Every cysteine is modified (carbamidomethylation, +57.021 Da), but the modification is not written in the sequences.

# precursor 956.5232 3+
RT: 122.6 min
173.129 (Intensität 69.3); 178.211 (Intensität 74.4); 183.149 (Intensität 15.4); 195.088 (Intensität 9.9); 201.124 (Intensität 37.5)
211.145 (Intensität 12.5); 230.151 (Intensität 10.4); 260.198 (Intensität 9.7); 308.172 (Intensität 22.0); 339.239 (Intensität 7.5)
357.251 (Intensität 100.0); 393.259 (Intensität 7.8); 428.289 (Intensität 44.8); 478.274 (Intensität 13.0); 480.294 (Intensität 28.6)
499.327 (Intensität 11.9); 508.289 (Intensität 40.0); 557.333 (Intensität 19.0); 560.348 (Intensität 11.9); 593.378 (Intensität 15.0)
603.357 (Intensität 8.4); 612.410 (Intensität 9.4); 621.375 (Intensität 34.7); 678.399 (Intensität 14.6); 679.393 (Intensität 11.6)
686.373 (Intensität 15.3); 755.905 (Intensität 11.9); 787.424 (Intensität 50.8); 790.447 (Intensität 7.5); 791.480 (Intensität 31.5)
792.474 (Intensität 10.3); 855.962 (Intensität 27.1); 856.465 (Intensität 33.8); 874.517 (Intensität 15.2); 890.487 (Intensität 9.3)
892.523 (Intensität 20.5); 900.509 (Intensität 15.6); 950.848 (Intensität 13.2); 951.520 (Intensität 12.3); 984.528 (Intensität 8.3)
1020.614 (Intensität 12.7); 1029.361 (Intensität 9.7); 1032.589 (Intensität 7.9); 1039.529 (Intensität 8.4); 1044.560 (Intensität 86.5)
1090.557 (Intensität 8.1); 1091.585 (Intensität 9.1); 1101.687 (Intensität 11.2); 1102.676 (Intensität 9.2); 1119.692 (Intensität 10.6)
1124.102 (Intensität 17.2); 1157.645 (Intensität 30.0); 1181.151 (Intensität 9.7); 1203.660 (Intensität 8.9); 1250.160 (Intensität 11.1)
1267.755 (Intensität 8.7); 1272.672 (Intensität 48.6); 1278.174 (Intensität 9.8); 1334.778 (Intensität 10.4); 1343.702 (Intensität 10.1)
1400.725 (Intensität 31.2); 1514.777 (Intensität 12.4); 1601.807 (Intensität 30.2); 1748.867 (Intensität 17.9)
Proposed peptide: TVLGHLGITKVFSNGADLSGITEEAPLK (99%)
Precursor mass error: +1.3 ppm; Share of listed intensity explained: 79%; Precursor neutral mass: 2866.548 Da
Matched peaks:
| m/z | ion |
|---|---|
| 260.20 | y2 |
| 357.25 | y3 |
| 428.29 | y4 |
| 557.33 | y5 |
| 686.37 | y6 |
| 787.42 | y7 |
| 900.51 | y8 |
| 1044.56 | y10 |
| 1157.65 | y11 |
| 1272.67 | y12 |
| 1343.70 | y13 |
| 1400.73 | y14 |
| 1514.78 | y15 |
| 1601.81 | y16 |
| 1748.87 | y17 |
| 1124.10 | y22++ |
| 201.12 | b2 |
| 508.29 | b5 |
| 621.38 | b6 |
| 678.40 | b7 |
| 791.48 | b8 |
| 892.52 | b9 |
| 1020.61 | b10 |
| 1119.69 | b11 |
| 560.35 | b11++ |
| 855.96 | b17++ |
| 984.53 | b20++ |
| 339.24 | y3-H2O |
| 603.36 | b6-H2O |
| 874.52 | b9-H2O |
| 1101.69 | b11-H2O |
| 1102.68 | b11-NH3 |
| 173.13 | a2 |
| 480.29 | a5 |
| 593.38 | a6 |
| 950.85 | p-NH3+++ |
| 183.15 | internal-PL-CO |
| 195.09 | internal-GH |
| 211.15 | internal-PL |
| 230.15 | internal-TK |
| 308.17 | internal-LGH |
| 856.47 | b17++ M+1 |

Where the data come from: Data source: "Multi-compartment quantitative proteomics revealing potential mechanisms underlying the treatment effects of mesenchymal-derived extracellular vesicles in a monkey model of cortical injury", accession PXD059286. In terms of species, the sample is from Macaca mulatta. Conditions of this sample: material: depleted plasma; health: cortical injury of primary motor cortex; time: 14 days after injury (before second infusion). Protease used: trypsin. Spectra were recorded on Orbitrap Fusion Lumos using HCD fragmentation.